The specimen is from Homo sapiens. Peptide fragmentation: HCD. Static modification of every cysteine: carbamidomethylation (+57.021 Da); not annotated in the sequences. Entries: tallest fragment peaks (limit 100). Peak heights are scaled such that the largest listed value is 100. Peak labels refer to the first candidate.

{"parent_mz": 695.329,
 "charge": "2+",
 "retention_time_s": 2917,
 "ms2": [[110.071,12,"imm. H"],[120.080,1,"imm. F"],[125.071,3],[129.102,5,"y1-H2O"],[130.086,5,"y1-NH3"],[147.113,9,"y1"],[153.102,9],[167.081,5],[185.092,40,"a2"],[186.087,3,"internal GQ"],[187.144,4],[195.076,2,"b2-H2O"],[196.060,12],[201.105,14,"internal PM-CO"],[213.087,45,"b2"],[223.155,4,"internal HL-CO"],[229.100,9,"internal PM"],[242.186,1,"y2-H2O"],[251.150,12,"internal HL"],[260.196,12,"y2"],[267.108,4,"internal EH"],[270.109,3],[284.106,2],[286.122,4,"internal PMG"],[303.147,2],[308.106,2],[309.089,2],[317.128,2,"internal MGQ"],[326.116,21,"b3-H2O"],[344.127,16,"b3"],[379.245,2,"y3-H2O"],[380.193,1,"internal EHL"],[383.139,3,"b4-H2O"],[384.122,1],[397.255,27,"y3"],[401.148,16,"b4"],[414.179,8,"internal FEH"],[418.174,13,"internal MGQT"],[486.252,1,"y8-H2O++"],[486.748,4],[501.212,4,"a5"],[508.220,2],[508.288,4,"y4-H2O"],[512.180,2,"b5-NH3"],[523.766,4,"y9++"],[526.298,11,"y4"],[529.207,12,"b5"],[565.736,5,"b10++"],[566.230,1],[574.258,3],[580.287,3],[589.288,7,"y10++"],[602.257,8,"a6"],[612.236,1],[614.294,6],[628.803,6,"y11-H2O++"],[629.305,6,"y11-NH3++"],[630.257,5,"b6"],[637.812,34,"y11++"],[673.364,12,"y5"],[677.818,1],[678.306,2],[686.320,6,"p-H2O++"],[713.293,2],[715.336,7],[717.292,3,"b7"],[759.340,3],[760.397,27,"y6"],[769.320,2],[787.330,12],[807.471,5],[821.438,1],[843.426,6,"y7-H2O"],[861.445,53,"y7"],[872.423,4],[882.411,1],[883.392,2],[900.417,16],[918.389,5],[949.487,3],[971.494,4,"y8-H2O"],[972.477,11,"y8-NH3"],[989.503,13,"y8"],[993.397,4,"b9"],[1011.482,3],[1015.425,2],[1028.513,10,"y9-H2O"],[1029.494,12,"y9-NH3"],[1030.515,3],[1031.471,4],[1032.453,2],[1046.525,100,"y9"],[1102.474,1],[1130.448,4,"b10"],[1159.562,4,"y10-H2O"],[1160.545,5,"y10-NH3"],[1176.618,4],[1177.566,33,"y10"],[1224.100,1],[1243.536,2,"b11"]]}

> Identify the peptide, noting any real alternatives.
DPMGQTSFEHLK, 0.90